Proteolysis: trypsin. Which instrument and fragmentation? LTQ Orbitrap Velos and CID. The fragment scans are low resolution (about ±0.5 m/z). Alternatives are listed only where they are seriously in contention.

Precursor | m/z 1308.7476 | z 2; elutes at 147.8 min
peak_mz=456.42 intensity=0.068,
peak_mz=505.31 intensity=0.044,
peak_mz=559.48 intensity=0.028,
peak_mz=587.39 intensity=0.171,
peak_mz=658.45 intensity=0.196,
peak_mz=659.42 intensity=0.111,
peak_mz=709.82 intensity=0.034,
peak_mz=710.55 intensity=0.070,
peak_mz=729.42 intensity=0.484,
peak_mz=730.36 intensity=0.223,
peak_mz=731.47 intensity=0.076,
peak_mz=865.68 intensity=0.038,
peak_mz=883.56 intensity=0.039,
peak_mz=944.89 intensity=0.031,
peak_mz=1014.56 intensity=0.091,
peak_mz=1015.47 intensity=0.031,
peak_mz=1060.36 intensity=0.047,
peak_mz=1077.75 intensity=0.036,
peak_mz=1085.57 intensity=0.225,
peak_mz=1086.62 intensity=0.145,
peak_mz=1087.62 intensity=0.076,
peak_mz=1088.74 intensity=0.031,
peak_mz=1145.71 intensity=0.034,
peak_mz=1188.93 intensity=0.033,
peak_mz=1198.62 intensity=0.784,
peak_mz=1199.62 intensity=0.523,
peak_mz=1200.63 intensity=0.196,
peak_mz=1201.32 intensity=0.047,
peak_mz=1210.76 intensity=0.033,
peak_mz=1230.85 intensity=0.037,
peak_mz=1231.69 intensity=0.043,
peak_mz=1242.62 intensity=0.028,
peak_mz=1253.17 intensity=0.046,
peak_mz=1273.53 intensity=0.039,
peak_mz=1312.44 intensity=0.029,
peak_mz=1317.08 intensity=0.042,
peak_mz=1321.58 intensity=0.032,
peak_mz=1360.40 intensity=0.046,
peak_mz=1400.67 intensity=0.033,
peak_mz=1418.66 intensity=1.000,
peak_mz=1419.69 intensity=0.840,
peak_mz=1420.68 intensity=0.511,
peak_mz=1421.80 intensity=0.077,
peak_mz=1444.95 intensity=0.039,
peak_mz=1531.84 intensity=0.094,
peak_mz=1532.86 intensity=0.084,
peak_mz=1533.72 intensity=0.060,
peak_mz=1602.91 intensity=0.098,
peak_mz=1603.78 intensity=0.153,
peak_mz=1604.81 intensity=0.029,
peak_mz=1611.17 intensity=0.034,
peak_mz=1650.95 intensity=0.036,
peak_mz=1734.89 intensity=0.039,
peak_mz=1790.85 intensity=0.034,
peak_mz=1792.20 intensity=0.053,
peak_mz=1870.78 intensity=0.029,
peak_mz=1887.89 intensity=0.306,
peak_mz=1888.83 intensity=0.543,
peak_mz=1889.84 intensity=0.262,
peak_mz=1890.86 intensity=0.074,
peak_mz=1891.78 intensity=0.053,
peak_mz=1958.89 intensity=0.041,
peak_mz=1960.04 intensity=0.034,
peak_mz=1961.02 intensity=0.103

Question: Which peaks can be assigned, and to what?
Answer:
* 456.42 = b2
* 505.31 = y2
* 559.48 = a3
* 587.39 = b3
* 658.45 = b4
* 659.42 = b4 13C
* 709.82 = y10++
* 729.42 = b5
* 730.36 = b5 13C
* 883.56 = b7
* 1014.56 = b8
* 1015.47 = b8 13C
* 1077.75 = y7
* 1085.57 = b9
* 1086.62 = b9 13C
* 1198.62 = b10
* 1199.62 = b10 13C
* 1321.58 = y9
* 1400.67 = y10-H2O
* 1418.66 = y10
* 1419.69 = y10 13C
* 1531.84 = y11
* 1532.86 = y11 13C
* 1602.91 = y12
* 1790.85 = y14
* 1887.89 = y15
* 1958.89 = y16
* 1960.04 = y16 13C

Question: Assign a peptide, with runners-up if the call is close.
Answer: [+229.1629]-ILMAAPGMAIPPFIMNTLEK[+229.1629]
Probability: 99%

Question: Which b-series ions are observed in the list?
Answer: b2, b3, b4, b5, b7, b8, b9 and b10.

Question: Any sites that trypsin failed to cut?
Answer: No site was missed.

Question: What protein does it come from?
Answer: Sideroflexin-1 (Sfxn1, Q99JR1), residues 234 to 253.